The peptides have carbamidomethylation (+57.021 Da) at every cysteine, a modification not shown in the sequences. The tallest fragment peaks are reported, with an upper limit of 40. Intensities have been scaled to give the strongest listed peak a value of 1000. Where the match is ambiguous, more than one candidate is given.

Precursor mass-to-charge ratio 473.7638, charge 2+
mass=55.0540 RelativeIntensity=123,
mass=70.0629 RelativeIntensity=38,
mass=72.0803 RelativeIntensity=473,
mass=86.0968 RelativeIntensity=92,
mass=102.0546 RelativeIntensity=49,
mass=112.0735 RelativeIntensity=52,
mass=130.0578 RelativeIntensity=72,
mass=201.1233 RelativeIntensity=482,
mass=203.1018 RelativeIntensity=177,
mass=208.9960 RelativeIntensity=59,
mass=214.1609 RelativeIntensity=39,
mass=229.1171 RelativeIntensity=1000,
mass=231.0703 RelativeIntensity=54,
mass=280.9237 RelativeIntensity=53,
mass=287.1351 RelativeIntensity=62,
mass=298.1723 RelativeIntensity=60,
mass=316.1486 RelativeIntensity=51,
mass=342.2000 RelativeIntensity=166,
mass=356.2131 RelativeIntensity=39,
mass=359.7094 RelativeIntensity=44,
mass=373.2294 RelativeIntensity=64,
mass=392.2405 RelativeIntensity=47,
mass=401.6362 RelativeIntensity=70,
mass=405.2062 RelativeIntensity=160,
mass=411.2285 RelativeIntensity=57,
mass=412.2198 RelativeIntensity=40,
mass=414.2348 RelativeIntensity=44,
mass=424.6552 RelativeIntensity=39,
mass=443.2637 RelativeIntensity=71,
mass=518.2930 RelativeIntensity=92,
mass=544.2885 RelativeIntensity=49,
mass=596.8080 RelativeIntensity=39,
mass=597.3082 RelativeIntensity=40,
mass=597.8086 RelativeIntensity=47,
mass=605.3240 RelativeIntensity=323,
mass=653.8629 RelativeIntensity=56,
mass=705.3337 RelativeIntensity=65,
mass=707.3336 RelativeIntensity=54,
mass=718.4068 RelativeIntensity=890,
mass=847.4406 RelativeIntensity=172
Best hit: VELSLTER (secure, 99%)
Modified residues: none; Chemical formula: C40H71N11O15; Backbone bonds with an ion: 5 of 7; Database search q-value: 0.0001
Fragment annotation:
y3 405.21
y4 518.29
y5 605.32
y6 718.41
y6^2 359.71
y7 847.44
b2 229.12
b3 342.20
y2-NH3 287.14
b4-H2O 411.23
a2 201.12
immonium V 72.08
immonium L/I 86.10
immonium E 102.05

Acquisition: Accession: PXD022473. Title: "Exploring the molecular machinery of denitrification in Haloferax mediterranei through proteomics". The sample was sourced from Haloferax mediterranei ATCC 33500. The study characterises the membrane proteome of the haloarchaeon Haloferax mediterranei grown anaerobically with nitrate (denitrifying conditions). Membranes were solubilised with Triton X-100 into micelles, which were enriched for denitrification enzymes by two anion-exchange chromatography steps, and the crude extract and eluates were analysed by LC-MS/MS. Recorded for this sample: strain: R-4 (ATCC 33500); material: membrane fraction (detergent micelles); genotype: wild type; treatment: anaerobic with 50 mM nitrate (denitrifying); time: 6 days anaerobic incubation; medium: 20% salt water with 0.5% yeast extract; extract: Triton X-100 solubilised membrane proteins; method: reversed-phase peptide LC, positive ESI QTOF, Auto MS/MS. Digestion of the proteins employed trypsin. Acquired with CID fragmentation.